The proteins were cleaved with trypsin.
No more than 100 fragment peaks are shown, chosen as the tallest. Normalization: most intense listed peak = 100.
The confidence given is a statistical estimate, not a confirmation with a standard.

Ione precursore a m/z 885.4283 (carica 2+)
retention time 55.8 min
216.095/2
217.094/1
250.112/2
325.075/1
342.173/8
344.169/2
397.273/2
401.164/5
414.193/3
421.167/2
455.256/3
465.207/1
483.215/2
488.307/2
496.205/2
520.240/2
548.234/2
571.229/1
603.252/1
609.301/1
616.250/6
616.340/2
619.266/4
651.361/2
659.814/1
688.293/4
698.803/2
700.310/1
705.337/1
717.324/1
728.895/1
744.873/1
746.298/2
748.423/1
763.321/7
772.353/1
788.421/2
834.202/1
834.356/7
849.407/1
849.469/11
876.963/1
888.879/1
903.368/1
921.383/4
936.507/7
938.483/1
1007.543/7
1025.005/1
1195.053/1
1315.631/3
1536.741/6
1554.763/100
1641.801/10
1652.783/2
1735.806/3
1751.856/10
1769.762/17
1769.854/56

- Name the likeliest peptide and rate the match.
  1. (+57.02)-ASPTSDFASPTYDLIK, probability 90%

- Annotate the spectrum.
  216.095 [b2], 401.164 [PTSD internal], 414.193 [b4], 421.167 [SDFA internal], 483.215 [b5-H2O], 488.307 [y4], 548.234 [PTSDF internal], 616.250 [b6], 619.266 [PTSDFA internal], 651.361 [y5], 763.321 [b7], 834.356 [b8], 849.469 [y7], 903.368 [b9-H2O], 921.383 [b9], 936.507 [y8], 1007.543 [y9], 1536.741 [y14-H2O], 1554.763 [y14], 1641.801 [y15], 1769.854 [precursor]

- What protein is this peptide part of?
  CUB and zona pellucida-like domain-containing protein 1 (CUZD1, Q86UP6, Homo sapiens), residues 444 to 459.

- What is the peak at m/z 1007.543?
  The m/z 1007.543 peak is y9, meaning the last 9 residues (ASPTYDLIK), charge 1+.